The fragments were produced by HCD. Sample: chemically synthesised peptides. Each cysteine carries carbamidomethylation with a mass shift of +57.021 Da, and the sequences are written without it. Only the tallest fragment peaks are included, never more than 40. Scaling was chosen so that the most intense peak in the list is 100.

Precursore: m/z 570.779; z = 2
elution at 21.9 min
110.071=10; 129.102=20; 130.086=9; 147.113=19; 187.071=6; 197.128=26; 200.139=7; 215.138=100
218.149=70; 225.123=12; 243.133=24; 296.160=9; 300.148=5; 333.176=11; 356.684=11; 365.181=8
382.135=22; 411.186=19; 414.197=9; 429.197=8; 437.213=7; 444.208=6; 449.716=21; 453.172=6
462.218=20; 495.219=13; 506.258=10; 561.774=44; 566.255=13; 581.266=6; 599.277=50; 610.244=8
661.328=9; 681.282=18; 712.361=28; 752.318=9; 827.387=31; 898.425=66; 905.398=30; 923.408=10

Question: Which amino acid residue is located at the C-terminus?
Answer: That is lysine (K).

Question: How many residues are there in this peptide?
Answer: Length: 10 residues.

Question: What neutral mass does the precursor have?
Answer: With 1.00728 as the proton mass, (m/z − 1.00728) × 2 = 1139.543 Da.

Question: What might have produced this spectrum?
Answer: ELADIHEDAK
Chance of being right: 99%
Other possibilities: none in contention

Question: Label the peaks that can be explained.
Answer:
mz,ion
110.07,Imm-H
129.10,y1-H2O
130.09,y1-NH3
147.11,y1
187.07,internal AD
200.14,y2-H2O
215.14,a2
218.15,y2
225.12,b2-H2O
243.13,b2
296.16,b3-H2O
333.18,y3
356.68,y6^2
382.14,internal HED
411.19,b4-H2O
414.20,y7^2
429.20,b4
437.21,internal ADIH
444.21,y4-H2O
449.72,y8^2
453.17,internal HEDA
462.22,y4
495.22,internal DIHE
506.26,y9^2
561.77,precursor-H2O^2
581.27,y5-H2O
599.28,y5
661.33,b6-H2O
712.36,y6
827.39,y7
898.43,y8
905.40,b8-H2O
923.41,b8

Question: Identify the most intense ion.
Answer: m/z 215.138 represents a2, namely the first 2 residues (EL), charge 1+, minus CO.

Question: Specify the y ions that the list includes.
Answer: y1, y2, y3, y4, y5, y6, y7, y8 and y9.

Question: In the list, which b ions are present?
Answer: b2, b4 and b8.